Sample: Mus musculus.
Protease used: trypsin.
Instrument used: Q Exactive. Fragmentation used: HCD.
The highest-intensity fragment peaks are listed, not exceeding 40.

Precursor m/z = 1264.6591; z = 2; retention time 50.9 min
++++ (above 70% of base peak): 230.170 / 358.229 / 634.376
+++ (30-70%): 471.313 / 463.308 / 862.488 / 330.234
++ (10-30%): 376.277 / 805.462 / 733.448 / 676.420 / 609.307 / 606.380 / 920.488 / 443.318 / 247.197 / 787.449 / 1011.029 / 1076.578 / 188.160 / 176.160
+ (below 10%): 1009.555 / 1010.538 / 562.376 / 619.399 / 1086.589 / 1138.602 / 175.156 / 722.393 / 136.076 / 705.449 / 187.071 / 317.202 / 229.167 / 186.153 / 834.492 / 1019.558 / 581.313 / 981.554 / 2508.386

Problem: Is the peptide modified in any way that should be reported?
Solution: Yes, record a TMT 6/10/11-plex tag on the N-terminus and a TMT 6/10/11-plex tag on K19.

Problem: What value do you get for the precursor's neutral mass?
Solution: Result 2527.304 Da; calc: (m/z − 1.00728) × 2.

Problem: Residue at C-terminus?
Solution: Lysine, symbol K.

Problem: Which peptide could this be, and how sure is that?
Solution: [TMT6plex]-QLYVEFEGEQGVDEGGVSK[TMT6plex] [90%]

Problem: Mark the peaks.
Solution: 136.076 -> imm Y, 187.071 -> int EG, 230.170 -> intact tag, 330.234 -> a1, 358.229 -> b1, 376.277 -> y1, 443.318 -> a2, 463.308 -> y2, 471.313 -> b2, 562.376 -> y3, 606.380 -> a3, 619.399 -> y4, 634.376 -> b3, 676.420 -> y5, 705.449 -> a4, 733.448 -> b4, 787.449 -> y6-H2O, 805.462 -> y6, 834.492 -> a5, 862.488 -> b5, 920.488 -> y7, 1009.555 -> b6, 1019.558 -> y8, 1076.578 -> y9, 1138.602 -> b7

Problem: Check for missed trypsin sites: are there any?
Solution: No, none.

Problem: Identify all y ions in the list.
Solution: y1, y2, y3, y4, y5, y6, y7, y8 and y9.

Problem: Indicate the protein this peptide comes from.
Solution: Ubiquitin-protein ligase E3A (Ube3a, O08759), residues 549 to 567.